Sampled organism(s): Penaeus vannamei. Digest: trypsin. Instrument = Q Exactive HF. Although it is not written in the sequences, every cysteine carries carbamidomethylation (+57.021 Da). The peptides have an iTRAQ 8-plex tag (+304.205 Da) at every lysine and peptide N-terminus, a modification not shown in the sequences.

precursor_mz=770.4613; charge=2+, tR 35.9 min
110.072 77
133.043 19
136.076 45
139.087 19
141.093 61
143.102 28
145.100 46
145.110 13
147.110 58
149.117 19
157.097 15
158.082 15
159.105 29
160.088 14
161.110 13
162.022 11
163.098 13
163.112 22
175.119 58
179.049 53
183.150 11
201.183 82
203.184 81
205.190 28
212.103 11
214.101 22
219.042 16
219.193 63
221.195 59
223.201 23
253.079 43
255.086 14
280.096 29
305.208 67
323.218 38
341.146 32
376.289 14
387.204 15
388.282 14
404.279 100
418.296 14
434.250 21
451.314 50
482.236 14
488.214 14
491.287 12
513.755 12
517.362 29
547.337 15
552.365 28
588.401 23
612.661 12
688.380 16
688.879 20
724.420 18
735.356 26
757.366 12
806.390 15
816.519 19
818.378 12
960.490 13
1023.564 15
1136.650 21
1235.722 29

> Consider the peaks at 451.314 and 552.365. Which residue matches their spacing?
Here the gap is 101.051, a match for threonine (T) with its residue mass of 101.048.

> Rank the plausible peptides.
VIALDGDTK
Confidence: 99%

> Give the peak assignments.
y_1 (451.314) | y_2 (552.365) | y_4 (724.420) | y_7 (1023.564) | y_8 (1136.650) | b_1 (404.279) | b_2 (517.362) | b_3 (588.401) | b_5 (816.519) | a_1 (376.289)